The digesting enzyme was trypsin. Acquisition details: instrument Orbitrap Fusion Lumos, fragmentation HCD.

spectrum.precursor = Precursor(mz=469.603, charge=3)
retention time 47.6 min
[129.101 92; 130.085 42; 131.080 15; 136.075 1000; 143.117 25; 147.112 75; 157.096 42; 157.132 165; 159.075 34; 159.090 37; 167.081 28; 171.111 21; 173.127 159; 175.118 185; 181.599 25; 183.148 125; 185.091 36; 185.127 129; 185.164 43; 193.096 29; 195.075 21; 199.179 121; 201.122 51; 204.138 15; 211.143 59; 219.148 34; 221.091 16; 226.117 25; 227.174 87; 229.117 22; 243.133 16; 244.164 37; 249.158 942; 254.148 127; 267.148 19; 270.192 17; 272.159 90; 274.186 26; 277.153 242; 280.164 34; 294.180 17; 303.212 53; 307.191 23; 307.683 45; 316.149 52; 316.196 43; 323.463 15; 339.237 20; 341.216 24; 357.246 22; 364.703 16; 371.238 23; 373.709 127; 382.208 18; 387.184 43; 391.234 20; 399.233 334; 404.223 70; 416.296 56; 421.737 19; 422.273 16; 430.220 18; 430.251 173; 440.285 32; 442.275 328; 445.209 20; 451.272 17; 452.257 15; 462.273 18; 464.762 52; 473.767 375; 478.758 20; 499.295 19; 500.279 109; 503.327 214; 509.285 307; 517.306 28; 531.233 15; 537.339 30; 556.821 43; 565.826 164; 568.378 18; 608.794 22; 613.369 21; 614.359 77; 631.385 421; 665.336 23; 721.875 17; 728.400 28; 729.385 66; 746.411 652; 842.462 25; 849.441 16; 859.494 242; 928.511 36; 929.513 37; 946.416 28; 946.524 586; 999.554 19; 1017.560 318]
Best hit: YLLASLDQSLKR - very strong, 98%
Formula: C63H107N17O19; Calculated monoisotopic mass: 1405.7929 Da; Share of listed intensity explained: 78%; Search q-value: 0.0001; Precursor neutral mass: 1405.787 Da
Ion assignments: 175.118 = y1, 303.212 = y2, 416.296 = y3, 503.327 = y4, 631.385 = y5, 316.196 = y5 2+, 746.411 = y6, 373.709 = y6 2+, 859.494 = y7, 430.251 = y7 2+, 946.524 = y8, 473.767 = y8 2+, 1017.560 = y9, 509.285 = y9 2+, 565.826 = y10 2+, 277.153 = b2, 613.369 = y5-H2O, 614.359 = y5-NH3, 307.191 = y5-H2O 2+, 307.683 = y5-NH3 2+, 728.400 = y6-H2O, 729.385 = y6-NH3, 364.703 = y6-H2O 2+, 842.462 = y7-NH3, 421.737 = y7-NH3 2+, 928.511 = y8-H2O, 464.762 = y8-H2O 2+, 999.554 = y9-H2O, 500.279 = y9-H2O 2+, 556.821 = y10-H2O 2+, 249.158 = a2, 131.080 = int AS-CO, 157.132 = int LA-CO, 159.075 = int AS, 173.127 = int SL-CO, 185.127 = int LA, 199.179 = int LL-CO, 201.122 = int SL, 227.174 = int LL, 229.117 = int LD, 254.148 = int LAS-H2O, 272.159 = int LAS, 316.149 = int SLD, 387.184 = int ASLD, 136.075 = Y immonium, 929.513 = y8-H2O M+1